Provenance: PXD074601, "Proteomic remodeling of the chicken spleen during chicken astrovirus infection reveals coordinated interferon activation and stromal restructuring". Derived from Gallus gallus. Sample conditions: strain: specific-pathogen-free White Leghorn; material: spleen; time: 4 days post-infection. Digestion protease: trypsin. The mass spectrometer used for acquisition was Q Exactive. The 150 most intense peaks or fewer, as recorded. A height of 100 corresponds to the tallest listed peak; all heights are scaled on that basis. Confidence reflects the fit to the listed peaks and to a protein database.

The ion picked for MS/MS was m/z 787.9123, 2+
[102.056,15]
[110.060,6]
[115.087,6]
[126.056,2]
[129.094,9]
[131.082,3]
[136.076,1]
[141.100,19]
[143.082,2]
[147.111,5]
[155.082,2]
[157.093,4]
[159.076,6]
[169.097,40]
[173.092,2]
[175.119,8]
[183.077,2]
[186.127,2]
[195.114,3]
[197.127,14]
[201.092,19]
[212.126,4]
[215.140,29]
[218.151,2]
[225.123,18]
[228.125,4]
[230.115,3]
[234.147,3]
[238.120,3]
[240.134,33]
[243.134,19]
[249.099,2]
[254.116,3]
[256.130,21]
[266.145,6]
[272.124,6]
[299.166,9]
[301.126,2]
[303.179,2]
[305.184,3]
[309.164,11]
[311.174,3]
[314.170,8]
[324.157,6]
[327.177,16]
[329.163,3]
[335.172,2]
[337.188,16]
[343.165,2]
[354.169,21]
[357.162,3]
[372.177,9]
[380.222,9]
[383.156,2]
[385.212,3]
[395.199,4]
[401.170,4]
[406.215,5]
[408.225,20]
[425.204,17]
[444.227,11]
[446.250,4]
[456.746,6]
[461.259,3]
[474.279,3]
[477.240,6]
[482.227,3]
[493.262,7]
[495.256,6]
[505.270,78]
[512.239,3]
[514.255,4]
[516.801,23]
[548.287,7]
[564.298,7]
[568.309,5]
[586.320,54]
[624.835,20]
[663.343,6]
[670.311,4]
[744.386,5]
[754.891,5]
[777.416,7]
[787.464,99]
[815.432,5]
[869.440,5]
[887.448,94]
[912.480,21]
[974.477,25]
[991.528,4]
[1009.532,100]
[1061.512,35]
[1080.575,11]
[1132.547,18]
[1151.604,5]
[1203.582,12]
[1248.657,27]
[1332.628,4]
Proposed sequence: SAPAPAAPPASAPPSASK, 99%
Molecular formula: C69H111N19O23 | Monoisotopic mass: 1573.8100 Da | Mass error: +0.0 ppm | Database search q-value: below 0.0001 | Protein: Eukaryotic translation initiation factor 3 subunit A (EIF3A, A0A8V0XE72) | Neutral mass: 1573.810 Da
Fragment annotation: 131.082 = a2, 147.111 = y1, 159.076 = b2, 230.115 = int ASA, 234.147 = y2, 238.120 = b3-H2O, 240.134 = int APA, 256.130 = b3, 305.184 = y3, 311.174 = int APAA, 337.188 = int APAP, 406.215 = b5-H2O, 408.225 = int PAPAA, 456.746 = y10(2+), 477.240 = b6-H2O, 495.256 = b6, 505.270 = y11(2+), 548.287 = b7-H2O, 568.309 = y6-H2O, 586.320 = y6, 624.835 = y14(2+), 663.343 = b8, 744.386 = y8, 815.432 = y9, 912.480 = y10, 991.528 = y11-H2O, 1009.532 = y11, 1080.575 = y12, 1151.604 = y13, 1248.657 = y14